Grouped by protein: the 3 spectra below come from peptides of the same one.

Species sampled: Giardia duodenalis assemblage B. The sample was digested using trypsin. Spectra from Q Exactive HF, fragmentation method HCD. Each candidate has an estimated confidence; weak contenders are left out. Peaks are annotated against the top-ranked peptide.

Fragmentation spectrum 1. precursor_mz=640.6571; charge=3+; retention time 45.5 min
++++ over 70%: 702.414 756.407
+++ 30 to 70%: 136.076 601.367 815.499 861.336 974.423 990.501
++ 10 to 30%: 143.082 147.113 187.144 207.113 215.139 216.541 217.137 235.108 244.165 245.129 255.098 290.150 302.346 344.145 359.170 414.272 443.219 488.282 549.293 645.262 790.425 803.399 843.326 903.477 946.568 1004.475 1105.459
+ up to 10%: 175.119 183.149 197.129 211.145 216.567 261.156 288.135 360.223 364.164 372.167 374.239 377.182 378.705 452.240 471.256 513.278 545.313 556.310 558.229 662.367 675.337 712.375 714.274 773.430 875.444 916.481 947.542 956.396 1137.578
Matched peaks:
y1 +K: 147.113
y3 +NL: 374.239
y4 +N: 488.282
y5 +L: 601.367
y6 +T: 702.414
y7 +I: 815.499
b2 +FS: 235.108
b3 +H: 372.167
b5 +AD: 558.229
b6 +S: 645.262
b8 +SE: 861.336
b9 +I: 974.423
b10 +M: 1105.459
y4-NH3: 471.256
b8-H2O: 843.326
a2: 207.113
Proposed peptide: FSHADSSEIMITLNNLK, probability 0.99

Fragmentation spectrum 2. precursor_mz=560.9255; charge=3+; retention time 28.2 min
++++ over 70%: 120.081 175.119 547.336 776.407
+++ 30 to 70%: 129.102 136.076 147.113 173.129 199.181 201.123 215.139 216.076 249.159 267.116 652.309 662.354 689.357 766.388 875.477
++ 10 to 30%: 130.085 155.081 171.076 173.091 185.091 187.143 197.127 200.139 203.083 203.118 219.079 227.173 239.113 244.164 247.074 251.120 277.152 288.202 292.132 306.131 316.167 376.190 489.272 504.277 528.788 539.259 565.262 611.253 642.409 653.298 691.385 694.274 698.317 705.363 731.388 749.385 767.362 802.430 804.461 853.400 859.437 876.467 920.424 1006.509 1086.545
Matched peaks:
y1 +K: 147.113
y2 +P: 244.164
y4 +FR: 547.336
y5 +D: 662.354
y6 +N: 776.407
y7 +V: 875.477
y8 +M: 1006.509
y12^2: 767.362
y1-H2O: 129.102
y1-NH3: 130.085
b5-CH4SO: 611.253
a2: 267.116
imm(F): 120.081
Proposed peptide: M[Oxidation]FQDHMVNDFRPK, probability 0.98

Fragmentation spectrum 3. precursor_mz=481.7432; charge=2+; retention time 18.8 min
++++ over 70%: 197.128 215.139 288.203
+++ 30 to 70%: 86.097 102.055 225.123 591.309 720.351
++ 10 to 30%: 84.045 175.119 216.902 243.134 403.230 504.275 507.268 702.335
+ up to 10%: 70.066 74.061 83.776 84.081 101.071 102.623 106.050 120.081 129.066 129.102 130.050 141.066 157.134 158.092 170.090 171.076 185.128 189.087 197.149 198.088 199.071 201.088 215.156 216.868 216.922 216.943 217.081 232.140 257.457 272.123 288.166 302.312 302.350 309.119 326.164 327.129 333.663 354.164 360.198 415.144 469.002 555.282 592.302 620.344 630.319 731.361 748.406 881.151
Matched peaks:
y1 +R: 175.119
y2 +L: 288.203
y3 +D: 403.230
y4 +T: 504.275
y5 +S: 591.309
y6 +E: 720.351
b2 +EL: 243.134
y1-NH3: 158.092
y6-H2O: 702.335
b2-H2O: 225.123
b3-H2O: 354.164
a1: 102.055
a2: 215.139
internal ST-H2O: 171.076
internal ST: 189.087
internal ES-H2O: 199.071
internal ES: 217.081
imm(T): 74.061
imm(E-H2O): 84.045
imm(L/I): 86.097
Proposed peptide: ELESTDLR, probability 0.99

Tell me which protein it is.
Gamma giardin (QR46_3560, A0A132NQX6).

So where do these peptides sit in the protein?
MFQDHMVNDFRPK (60-72), FSHADSSEIMITLNNLK (73-89), ELESTDLR (100-107).

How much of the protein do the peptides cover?
Residue count: 38 covered of 311 total (12%).